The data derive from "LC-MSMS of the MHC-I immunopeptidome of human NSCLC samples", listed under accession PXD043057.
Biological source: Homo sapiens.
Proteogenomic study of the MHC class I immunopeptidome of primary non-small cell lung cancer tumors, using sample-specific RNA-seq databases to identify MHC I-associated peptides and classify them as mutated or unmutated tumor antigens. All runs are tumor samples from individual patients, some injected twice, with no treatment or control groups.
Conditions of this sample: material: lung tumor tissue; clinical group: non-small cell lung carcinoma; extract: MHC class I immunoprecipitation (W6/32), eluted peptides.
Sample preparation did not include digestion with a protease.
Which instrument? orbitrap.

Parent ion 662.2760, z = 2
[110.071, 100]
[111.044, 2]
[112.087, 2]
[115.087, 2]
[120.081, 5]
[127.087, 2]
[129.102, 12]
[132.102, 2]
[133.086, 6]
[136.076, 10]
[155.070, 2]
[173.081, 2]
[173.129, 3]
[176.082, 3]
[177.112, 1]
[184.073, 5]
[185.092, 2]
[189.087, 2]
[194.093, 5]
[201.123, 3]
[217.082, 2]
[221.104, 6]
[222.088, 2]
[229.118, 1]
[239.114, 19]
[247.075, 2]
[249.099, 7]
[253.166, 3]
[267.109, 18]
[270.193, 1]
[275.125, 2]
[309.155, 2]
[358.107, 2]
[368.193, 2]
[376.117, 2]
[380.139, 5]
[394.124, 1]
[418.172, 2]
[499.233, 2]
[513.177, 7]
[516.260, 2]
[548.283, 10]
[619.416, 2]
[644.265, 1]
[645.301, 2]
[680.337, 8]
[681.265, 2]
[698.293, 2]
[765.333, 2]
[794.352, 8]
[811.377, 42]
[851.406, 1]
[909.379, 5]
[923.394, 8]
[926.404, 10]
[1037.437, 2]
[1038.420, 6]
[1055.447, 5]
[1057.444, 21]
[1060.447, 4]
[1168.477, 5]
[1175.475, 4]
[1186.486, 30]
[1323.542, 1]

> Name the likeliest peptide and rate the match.
- HEMDIRYDNM (confident)

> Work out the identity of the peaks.
mz,ion
110.071,imm. H
811.377,y(6)
1186.486,y(9)
1057.444,y(8)
239.114,a(2)
267.109,b(2)
136.076,imm. Y
926.404,y(7)
548.283,DIRY internal
794.352,y(6)-NH3
513.177,b(4)
249.099,b(2)-H2O
380.139,b(3)-H2O
1168.477,y(9)-H2O
909.379,y(7)-NH3
1060.447,b(8)
201.123,DI-CO internal
681.265,y(5)-NH3
698.293,y(5)
247.075,y(2)-NH3
765.333,b(6)-NH3
112.087,imm. R-NH3
376.117,EMD internal
516.260,MDIR internal
358.107,EMD-H2O internal
1323.542,precursor
229.118,DI internal
270.193,IR internal

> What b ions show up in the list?
b2, b4 and b8.